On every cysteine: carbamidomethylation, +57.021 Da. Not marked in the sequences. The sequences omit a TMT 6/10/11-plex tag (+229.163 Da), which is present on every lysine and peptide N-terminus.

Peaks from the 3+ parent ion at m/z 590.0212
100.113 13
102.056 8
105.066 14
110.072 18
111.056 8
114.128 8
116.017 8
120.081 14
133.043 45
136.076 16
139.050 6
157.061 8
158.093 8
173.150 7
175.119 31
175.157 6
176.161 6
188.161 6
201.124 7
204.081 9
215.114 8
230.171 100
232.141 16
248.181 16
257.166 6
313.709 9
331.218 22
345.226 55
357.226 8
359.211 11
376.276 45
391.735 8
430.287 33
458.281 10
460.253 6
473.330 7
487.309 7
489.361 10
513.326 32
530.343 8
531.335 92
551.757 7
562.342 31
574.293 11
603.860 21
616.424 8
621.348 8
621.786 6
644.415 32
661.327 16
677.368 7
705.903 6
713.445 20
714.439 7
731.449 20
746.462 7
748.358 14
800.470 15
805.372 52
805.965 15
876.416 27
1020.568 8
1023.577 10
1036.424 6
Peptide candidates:
- EVYIKN(+0.98)GEK [0.99]
Modified residues: deamidation on N6
Share of listed intensity explained: 29%
Cleavages seen: 6 of 8
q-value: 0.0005
Protein: Complement factor B (CFB, A0ABI7YSR0)
Location: 647-655
Order not fixed by the main ion series: I4-K5, G7-E8
What each peak is: 376.276 [y1], 562.342 [y3], 677.368 [y4], 359.211 [b1], 458.281 [b2], 621.348 [b3], 603.860 [b6++], 487.309 [y2-H2O], 331.218 [a1], 430.287 [a2], 102.056 [E immonium], 136.076 [Y immonium], 230.171 [cleaved tag]

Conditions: Biological source: Felis catus. Conditions of this sample: material: serum. Protein cleavage by trypsin. Mass spectrometer: Q Exactive.